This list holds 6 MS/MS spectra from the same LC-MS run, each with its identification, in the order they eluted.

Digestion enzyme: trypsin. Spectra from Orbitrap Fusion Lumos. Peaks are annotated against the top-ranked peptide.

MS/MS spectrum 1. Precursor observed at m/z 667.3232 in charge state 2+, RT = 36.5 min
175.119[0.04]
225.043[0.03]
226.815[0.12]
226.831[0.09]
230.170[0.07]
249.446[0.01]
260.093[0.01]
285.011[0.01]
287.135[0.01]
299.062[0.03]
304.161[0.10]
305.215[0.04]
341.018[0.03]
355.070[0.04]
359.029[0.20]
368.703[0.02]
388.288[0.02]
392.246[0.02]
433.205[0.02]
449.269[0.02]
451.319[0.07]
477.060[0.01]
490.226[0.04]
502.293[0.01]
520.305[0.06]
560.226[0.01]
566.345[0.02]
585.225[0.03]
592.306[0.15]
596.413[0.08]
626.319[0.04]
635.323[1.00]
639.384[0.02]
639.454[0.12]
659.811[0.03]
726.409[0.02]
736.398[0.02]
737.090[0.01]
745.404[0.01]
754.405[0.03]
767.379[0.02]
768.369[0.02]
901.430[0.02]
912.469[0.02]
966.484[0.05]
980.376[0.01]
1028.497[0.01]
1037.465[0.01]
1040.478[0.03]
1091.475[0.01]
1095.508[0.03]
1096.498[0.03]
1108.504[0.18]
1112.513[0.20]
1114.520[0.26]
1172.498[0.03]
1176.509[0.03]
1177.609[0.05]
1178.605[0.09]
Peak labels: 175.12 (y1 +R), 304.16 (y2 +E), 433.21 (y3 +E), 449.27 (b2 +(tmtpro)-GS), 520.31 (b3 +A), 754.41 (b5 +FS), 287.14 (y2-NH3), 502.29 (b3-H2O), 736.40 (b5-H2O), 966.48 (b7-CH4SO), 726.41 (a5), 635.32 (prec-CH4SO²⁺), 305.22 (cleaved tag)
Rank 1: (tmtpro)-GSAFSM(ox)EER
Assignment confidence: strong
Runners-up: none
Modified residues: a TMTpro tag on the N-terminus and oxidation on M6; Error: +1.0 ppm; Matched intensity: 37%; Stretches of unproven order: G1-S2, F4-S5

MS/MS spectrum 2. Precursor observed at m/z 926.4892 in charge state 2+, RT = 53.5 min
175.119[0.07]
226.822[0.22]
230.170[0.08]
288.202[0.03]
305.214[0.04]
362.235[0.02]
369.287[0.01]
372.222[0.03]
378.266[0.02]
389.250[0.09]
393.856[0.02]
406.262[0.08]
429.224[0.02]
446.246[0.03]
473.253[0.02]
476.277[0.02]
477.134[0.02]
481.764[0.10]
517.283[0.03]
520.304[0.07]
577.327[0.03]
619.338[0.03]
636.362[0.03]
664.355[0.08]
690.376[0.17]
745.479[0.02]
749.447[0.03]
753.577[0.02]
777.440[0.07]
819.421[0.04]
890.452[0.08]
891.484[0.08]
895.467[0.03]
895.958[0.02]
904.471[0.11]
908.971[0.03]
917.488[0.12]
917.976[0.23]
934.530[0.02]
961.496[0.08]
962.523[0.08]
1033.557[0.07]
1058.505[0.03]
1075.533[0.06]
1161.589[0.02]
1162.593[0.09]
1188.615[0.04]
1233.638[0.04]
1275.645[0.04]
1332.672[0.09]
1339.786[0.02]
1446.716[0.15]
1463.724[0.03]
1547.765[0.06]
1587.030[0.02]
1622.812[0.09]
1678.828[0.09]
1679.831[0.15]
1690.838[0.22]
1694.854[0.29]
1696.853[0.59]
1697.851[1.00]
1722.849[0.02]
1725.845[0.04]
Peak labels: 175.12 (y1 +R), 288.20 (y2 +L), 389.25 (y3 +T), 619.34 (y5 +TE), 690.38 (y6 +A), 819.42 (y7 +E), 890.45 (y8 +A), 961.50 (y9 +A), 1075.53 (y10 +N), 1188.62 (y11 +L), 1275.65 (y12 +S), 1332.67 (y13 +G), 1446.72 (y14 +N), 406.26 (b1 +(tmtpro)-T), 520.30 (b2 +N), 577.33 (b3 +G), 664.36 (b4 +S), 777.44 (b5 +L), 891.48 (b6 +N), 962.52 (b7 +A), 1033.56 (b8 +A), 1162.59 (b9 +E), 1233.64 (b10 +A), 1463.72 (b12 +TE), 372.22 (y3-NH3), 1058.51 (y10-NH3), 378.27 (a1), 636.36 (a4), 749.45 (a5), 934.53 (a7), 917.49 (prec-H2O²⁺), 917.98 (prec-NH3²⁺), 305.21 (cleaved tag)
Rank 1: (tmtpro)-TNGSLNAAEATETLR
Assignment confidence: very strong
Runners-up: none
Modified residues: a TMTpro tag on the N-terminus; Error: -1.1 ppm; Matched intensity: 40%; Stretches of unproven order: T11-E12

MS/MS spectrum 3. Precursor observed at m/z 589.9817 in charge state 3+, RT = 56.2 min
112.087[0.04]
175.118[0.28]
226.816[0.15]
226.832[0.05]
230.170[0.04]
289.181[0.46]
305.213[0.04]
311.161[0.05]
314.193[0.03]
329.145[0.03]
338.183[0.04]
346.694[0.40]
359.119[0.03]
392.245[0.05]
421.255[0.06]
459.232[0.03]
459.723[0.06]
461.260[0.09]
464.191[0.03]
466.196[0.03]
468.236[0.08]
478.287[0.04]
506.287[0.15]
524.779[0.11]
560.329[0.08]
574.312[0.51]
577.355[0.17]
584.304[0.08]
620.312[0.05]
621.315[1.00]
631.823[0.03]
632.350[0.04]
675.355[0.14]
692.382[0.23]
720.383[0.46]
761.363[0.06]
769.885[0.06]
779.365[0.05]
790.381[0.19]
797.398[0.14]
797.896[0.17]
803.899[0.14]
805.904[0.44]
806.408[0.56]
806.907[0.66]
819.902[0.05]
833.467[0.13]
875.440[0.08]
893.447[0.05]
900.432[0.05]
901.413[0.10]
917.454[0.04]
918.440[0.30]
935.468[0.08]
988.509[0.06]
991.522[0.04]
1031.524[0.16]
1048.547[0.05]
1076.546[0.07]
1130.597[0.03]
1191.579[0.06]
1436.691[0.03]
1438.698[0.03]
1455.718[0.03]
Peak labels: 175.12 (y1 +R), 478.29 (y3 +FR), 577.36 (y4 +V), 289.18 (y4²⁺), 692.38 (y5 +D), 346.69 (y5²⁺), 935.47 (y7 +QD), 468.24 (y7²⁺), 1048.55 (y8 +I), 524.78 (y8²⁺), 574.31 (y9²⁺ +V), 631.82 (y10²⁺ +D), 392.25 (b1 +(tmtpro)-S), 506.29 (b2 +N), 621.32 (b3 +D), 720.38 (b4 +V), 833.47 (b5 +I), 1076.55 (b7 +QD), 1191.58 (b8 +D), 314.19 (y2-NH3), 461.26 (y3-NH3), 560.33 (y4-NH3), 675.36 (y5-NH3), 338.18 (y5-NH3²⁺), 790.38 (y6-NH3), 917.45 (y7-H2O), 918.44 (y7-NH3), 459.23 (y7-H2O²⁺), 459.72 (y7-NH3²⁺), 1031.52 (y8-NH3), 1130.60 (y9-NH3), 584.30 (prec-NH3³⁺), 329.15 (internal NDV), 359.12 (internal QDD), 112.09 (immonium R-NH3), 305.21 (cleaved tag)
Rank 1: (tmtpro)-SNDVIQDDVFRR
Assignment confidence: very strong
Runners-up: none
Modified residues: a TMTpro tag on the N-terminus; Error: -0.2 ppm; Matched intensity: 64%; Stretches of unproven order: Q6-D7, F10-R11

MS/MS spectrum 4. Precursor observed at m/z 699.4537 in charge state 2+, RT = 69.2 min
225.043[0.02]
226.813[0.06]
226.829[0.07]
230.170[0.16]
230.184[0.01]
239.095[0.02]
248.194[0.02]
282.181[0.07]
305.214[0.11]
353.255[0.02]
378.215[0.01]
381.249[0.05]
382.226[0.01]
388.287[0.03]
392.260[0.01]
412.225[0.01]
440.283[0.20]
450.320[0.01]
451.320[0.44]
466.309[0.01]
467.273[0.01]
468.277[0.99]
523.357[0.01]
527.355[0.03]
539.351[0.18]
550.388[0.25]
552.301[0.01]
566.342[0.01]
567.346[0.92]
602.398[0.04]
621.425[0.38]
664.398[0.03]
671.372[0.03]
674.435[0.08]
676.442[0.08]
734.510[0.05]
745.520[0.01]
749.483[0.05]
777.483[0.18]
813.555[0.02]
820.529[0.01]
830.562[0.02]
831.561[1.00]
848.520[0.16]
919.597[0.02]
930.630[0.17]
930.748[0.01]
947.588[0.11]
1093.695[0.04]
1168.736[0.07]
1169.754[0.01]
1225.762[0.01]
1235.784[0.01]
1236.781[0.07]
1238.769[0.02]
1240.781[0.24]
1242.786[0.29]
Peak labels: 451.32 (y1 +K(tmtpro)), 550.39 (y2 +V), 621.43 (y3 +A), 734.51 (y4 +I), 831.56 (y5 +P), 930.63 (y6 +V), 468.28 (b1 +(tmtpro)-Y), 567.35 (b2 +V), 664.40 (b3 +P), 777.48 (b4 +I), 848.52 (b5 +A), 947.59 (b6 +V), 440.28 (a1), 539.35 (a2), 749.48 (a4), 820.53 (a5), 919.60 (a6), 282.18 (internal PIA), 381.25 (internal VPIA), 305.21 (cleaved tag)
Rank 1: (tmtpro)-YVPIAVK(tmtpro)
Assignment confidence: very strong
Runners-up: none
Modified residues: a TMTpro tag on the N-terminus and a TMTpro tag on K7; Error: -0.8 ppm; Matched intensity: 77%; Stretches of unproven order: none

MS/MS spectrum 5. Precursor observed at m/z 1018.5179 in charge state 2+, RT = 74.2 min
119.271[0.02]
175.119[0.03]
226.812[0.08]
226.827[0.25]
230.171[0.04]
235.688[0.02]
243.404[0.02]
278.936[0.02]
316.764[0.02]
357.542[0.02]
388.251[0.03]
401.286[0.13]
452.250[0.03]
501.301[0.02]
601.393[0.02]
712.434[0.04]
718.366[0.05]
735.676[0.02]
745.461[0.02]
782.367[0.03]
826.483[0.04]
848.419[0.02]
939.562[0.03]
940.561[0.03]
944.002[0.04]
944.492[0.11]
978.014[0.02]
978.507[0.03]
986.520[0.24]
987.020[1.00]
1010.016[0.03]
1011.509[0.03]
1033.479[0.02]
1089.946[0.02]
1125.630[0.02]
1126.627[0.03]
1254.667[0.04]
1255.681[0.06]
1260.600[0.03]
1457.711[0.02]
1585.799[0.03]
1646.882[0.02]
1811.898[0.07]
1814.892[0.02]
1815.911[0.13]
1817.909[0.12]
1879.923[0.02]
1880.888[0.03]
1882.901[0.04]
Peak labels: 175.12 (y1 +R), 401.29 (y3 +IL), 712.43 (y6 +PVD), 826.48 (y7 +N), 939.56 (y8 +I), 1125.63 (y10 +GE), 1254.67 (y11 +E), 452.25 (b1 +(tmtpro)-M(ox)), 782.37 (b4 +QSD), 718.37 (b4-CH4SO), 1033.48 (b7-CH4SO), 1260.60 (b9-CH4SO), 986.52 (prec-CH4SO²⁺), 1255.68 (y11 iso1)
Rank 1: (tmtpro)-M(ox)QSDEGEINPVDILR
Assignment confidence: strong
Runners-up: none
Modified residues: a TMTpro tag on the N-terminus and oxidation on M1; Error: -0.2 ppm; Matched intensity: 24%; Stretches of unproven order: Q2-D4, G6-E7, P10-D12

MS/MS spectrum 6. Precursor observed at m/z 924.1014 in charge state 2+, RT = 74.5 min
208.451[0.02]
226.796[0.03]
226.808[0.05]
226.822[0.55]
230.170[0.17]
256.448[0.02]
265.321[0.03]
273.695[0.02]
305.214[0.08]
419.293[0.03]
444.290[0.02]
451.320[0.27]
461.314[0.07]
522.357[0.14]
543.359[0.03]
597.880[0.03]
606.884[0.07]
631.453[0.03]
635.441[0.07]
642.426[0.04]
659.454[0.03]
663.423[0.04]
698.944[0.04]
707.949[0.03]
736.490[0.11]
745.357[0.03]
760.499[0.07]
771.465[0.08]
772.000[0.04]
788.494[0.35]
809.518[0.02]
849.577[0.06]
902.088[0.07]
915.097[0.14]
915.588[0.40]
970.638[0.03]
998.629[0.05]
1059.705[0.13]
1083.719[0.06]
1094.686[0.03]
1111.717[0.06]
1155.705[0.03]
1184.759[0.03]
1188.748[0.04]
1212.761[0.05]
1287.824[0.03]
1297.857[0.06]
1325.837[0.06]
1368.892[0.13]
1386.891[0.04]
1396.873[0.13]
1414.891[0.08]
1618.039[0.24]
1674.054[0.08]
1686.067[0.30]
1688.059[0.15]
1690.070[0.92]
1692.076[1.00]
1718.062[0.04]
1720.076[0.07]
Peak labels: 451.32 (y1 +K(tmtpro)), 522.36 (y2 +A), 635.44 (y3 +L), 736.49 (y4 +T), 849.58 (y5 +I), 1059.71 (y7 +PL), 1188.75 (y8 +E), 1287.82 (y9 +V), 1386.89 (y10 +V), 461.31 (b1 +(tmtpro)-R), 659.45 (b3 +VV), 788.49 (b4 +E), 998.63 (b6 +PL), 1111.72 (b7 +I), 1212.76 (b8 +T), 606.88 (b8²⁺), 1325.84 (b9 +L), 663.42 (b9²⁺), 1396.87 (b10 +A), 698.94 (b10²⁺), 1368.89 (y10-H2O), 543.36 (b2-NH3), 642.43 (b3-NH3), 771.47 (b4-NH3), 1094.69 (b7-NH3), 597.88 (b8-H2O²⁺), 631.45 (a3), 760.50 (a4), 970.64 (a6), 1083.72 (a7), 1184.76 (a8), 1297.86 (a9), 915.10 (prec-H2O²⁺), 915.59 (prec-NH3²⁺), 305.21 (cleaved tag)
Rank 1: (tmtpro)-RVVEPLITLAK(tmtpro)
Assignment confidence: very strong
Runners-up: none
Modified residues: a TMTpro tag on the N-terminus and a TMTpro tag on K11; Error: -1.0 ppm; Matched intensity: 43%; Stretches of unproven order: P5-L6